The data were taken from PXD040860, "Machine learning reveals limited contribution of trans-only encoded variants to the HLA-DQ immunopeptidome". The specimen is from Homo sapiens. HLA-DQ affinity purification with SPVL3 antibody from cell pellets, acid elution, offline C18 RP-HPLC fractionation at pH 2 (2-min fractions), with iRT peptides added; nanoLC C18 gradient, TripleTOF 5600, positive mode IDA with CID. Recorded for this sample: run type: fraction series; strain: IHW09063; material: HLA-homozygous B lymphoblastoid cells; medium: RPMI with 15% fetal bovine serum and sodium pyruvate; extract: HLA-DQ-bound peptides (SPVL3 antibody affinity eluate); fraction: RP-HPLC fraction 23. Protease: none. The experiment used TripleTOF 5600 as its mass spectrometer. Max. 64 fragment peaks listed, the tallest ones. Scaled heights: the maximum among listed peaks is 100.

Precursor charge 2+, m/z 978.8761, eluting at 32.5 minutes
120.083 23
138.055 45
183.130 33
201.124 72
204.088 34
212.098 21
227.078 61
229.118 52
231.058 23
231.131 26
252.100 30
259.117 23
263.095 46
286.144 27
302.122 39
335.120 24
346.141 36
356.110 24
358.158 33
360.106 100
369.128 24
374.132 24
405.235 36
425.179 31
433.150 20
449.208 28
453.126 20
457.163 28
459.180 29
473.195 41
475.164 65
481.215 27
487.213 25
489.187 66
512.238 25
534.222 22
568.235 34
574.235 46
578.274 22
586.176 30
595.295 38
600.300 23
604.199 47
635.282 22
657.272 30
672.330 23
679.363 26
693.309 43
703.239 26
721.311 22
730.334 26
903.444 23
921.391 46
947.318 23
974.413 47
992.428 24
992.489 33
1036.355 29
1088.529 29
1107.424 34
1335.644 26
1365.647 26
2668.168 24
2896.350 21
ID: DLEDFTEAAVDEDDEDE
Confidence: confident, 99%
Modified residues: none; Calculated monoisotopic mass: 1955.7280 Da; Precursor error: +4.9 ppm; Explained intensity: 37%; Backbone bonds with an ion: 8 of 16; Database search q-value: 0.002; Organism: Homo sapiens; Measured neutral mass: 1955.738 Da; Order taken from the database: D1-L2, F5-T6, V10-E15, D16-E17
Fragment matches:
263.095  y2 +DE
1036.355  y9
1107.424  y10 +A
229.118  b2 +DL
358.158  b3 +E
473.195  b4 +D
721.311  b6 +FT
921.391  b8 +EA
992.428  b9 +A
374.132  y3-H2O
604.199  y5-H2O
947.318  y8-H2O
974.413  b9-H2O
201.124  a2
693.309  a6
286.144  int AVD
360.106  int DED
449.208  int FTEA
459.180  int VDED
120.083  Imm-F